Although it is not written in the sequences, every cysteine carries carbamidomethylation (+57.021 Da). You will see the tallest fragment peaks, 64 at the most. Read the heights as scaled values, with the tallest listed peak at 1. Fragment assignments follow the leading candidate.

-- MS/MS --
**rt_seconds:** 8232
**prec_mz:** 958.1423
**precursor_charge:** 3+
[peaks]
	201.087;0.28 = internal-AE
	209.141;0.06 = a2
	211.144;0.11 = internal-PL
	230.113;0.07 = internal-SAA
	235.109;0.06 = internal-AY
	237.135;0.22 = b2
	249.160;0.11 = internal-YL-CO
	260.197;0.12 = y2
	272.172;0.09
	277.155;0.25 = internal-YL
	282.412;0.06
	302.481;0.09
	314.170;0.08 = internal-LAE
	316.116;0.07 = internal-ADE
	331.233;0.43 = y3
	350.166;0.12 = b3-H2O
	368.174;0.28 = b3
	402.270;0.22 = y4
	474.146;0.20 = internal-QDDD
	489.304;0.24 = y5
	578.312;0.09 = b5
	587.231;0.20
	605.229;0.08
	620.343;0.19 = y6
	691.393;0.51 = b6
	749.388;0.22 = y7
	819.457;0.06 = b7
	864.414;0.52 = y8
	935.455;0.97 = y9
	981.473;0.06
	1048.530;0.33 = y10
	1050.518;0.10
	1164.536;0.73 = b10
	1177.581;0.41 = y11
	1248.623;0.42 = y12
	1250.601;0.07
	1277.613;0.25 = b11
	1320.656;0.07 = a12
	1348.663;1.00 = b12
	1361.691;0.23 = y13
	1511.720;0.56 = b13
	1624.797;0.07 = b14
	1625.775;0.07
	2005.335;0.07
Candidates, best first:
1) HVMPLIQDDDLAYLAELADEMSAAIK - 99%
Modified residues: none | Chemical formula: C126H202N30O42S2 | Calculated monoisotopic mass: 2871.4034 Da | Precursor error: +0.6 ppm | Matched intensity: 91%

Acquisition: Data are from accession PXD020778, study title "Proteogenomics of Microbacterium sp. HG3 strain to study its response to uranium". Organism of origin: Microbacterium sp. Experimental condition: strain: HG3. Cleaved with trypsin. Instrument = Q Exactive HF.